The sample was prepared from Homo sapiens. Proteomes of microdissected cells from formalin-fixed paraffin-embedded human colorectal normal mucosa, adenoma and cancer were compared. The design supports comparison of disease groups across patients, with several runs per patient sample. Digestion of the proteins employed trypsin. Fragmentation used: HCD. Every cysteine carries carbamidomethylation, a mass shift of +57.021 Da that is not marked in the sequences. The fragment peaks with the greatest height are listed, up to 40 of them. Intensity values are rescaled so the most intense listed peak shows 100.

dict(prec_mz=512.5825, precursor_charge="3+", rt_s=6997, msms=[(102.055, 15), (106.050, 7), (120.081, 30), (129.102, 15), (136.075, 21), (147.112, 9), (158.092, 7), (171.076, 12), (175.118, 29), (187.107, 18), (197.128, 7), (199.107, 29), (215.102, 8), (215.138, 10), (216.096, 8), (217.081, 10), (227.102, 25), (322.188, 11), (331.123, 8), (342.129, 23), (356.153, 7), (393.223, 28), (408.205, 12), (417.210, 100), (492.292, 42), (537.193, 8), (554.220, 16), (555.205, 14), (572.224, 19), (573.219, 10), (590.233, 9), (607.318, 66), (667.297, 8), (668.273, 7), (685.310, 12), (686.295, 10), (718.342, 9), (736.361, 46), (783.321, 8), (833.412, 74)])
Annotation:
175.118,y1
322.188,y2
393.223,y3
492.292,y4
607.318,y5
736.361,y6
833.412,y7
417.210,y7++
217.081,b2
331.123,b3
158.092,y1-NH3
718.342,y6-H2O
408.205,y7-H2O++
572.224,b6-H2O
573.219,b6-NH3
685.310,b7-H2O
686.295,b7-NH3
187.107,int DV-CO
197.128,int TL-H2O
199.107,int PE-CO
215.102,int DV
215.138,int TL
216.096,int NT
227.102,int PE
342.129,int PED
102.055,immonium E
120.081,immonium F
Proposed peptides: {"TDNTGTLPEDVAFR": 0.99}
Share of listed intensity explained: 83%; Bond coverage: 9 of 13; From protein: Acyl-coenzyme A diphosphatase NUDT19 (NUDT19, A8MXV4); Taxon: Homo sapiens